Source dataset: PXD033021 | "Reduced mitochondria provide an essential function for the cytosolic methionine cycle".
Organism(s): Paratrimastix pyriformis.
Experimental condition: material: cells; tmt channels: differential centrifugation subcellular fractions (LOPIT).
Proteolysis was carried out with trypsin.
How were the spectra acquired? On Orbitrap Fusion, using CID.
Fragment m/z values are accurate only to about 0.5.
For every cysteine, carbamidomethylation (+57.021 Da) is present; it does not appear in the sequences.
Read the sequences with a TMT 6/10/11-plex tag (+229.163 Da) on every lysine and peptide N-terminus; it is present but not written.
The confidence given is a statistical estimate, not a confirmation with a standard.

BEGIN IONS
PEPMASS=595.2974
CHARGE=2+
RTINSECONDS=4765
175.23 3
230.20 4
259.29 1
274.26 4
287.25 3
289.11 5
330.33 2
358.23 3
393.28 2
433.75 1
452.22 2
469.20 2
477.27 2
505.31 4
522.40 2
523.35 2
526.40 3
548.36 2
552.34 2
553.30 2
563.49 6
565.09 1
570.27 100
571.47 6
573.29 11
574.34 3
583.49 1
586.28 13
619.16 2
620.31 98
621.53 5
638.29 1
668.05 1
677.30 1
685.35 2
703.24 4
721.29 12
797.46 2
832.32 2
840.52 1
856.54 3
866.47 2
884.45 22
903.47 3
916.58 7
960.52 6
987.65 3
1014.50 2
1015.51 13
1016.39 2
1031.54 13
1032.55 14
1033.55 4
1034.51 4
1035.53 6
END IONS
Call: GAFDTYMR
Conf.: 0.99
Molecular formula: C50[13C]4H81N12[15N]O15S
Matched intensity: 70%
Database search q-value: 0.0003
Observed mass: 1188.580 Da
Stretches of unproven order: none
Identified fragments:
y4: 570.27
b4: 620.31
b6: 884.45
b7: 1015.51
precursor-H2O++: 586.28
b5: 721.29
y4 M+1: 571.47
y2-NH3: 289.11
b3: 505.31
b2: 358.23
y1: 175.23
y7: 903.47
a6: 856.54
b1: 287.25
b6-H2O: 866.47
y6: 832.32
y5: 685.35
y3: 469.20
b7 M+1: 1016.39